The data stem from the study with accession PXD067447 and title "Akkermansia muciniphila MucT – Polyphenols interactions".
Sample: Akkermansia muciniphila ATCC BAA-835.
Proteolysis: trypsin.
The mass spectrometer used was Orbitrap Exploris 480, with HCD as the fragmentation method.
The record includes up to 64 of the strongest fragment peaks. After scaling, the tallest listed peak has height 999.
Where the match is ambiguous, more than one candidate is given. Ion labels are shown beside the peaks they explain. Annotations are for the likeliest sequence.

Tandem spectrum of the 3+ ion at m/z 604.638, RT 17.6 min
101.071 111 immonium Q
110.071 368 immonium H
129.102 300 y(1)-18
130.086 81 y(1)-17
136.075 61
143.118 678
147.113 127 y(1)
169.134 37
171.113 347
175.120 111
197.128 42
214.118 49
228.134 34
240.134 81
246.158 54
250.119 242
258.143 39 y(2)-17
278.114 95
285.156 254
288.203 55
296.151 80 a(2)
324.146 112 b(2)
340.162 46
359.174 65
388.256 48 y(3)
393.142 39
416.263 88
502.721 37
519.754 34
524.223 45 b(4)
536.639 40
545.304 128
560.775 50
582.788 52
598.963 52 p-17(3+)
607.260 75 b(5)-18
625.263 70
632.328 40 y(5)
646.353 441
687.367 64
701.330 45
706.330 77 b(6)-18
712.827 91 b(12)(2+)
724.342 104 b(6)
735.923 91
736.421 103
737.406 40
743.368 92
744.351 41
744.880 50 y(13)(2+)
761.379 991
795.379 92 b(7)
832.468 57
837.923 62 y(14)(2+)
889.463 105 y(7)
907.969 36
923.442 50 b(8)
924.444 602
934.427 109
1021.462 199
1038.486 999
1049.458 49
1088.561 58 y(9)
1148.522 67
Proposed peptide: HWEATVAQKEEDLQK (0.99)
Modified residues: none | Chemical formula: C79H122N22O27 | Monoisotopic mass: 1810.8850 Da | Share of listed intensity explained: 24% | Backbone bonds with an ion: 9 of 14 | Protein's organism: Akkermansia muciniphila | Measured neutral mass: 1810.892 Da | Order not fixed by the main ion series: E3-A4, T5-V6, K9-E10, E11-D12, L13-Q14
Probable second peptide in the scan: AVNYDTEQLR, 2+, precursor 604.80. Ions: b(2) 171.11, y(1) 175.12, b(3) 285.16, y(2) 288.20, y(3) 416.26, y(4) 545.30, y(5) 646.35, y(6) 761.38, y(7) 924.44, y(8) 1038.49